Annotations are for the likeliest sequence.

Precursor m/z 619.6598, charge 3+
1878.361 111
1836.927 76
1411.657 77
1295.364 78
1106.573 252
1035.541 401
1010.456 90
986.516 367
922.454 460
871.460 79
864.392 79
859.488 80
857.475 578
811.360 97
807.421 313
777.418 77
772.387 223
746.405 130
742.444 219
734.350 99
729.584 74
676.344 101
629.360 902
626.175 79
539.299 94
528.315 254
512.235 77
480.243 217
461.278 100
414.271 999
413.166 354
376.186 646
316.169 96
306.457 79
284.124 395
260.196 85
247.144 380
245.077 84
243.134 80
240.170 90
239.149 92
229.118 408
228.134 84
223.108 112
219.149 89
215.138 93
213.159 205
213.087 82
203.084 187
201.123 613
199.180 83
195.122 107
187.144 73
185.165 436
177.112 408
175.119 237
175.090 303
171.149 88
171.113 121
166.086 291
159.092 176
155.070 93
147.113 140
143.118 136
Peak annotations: 147.113 -> y1, 185.165 -> a2, 213.159 -> b2, 260.196 -> y2, 284.124 -> int(PDA), 413.166 -> int(PDAE), 414.271 -> y4, 512.235 -> int(PDAEV), 528.315 -> y5, 629.360 -> y6, 742.444 -> y7, 772.387 -> b7, 857.475 -> y8, 871.460 -> b8, 986.516 -> y9
Possible peptides: {"VIFPDAEVEDITNPGLK": 0.99}
Species: Mus musculus | Measured neutral mass: 1855.958 Da | Order taken from the database: V1-I2, F3-E7, P14-G15

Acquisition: Taxonomy: Mus musculus. Sample conditions: material: RNA pull-down eluate from differentiated neuronal cell lysate; extract: desthiobiotinylated RNA affinity purification. Peptides were generated by digestion with trypsin. Measurements were performed with Q Exactive HF as the instrument. Peaks come from MaxQuant's processed lists, in which most multiply charged fragments are given as 1+.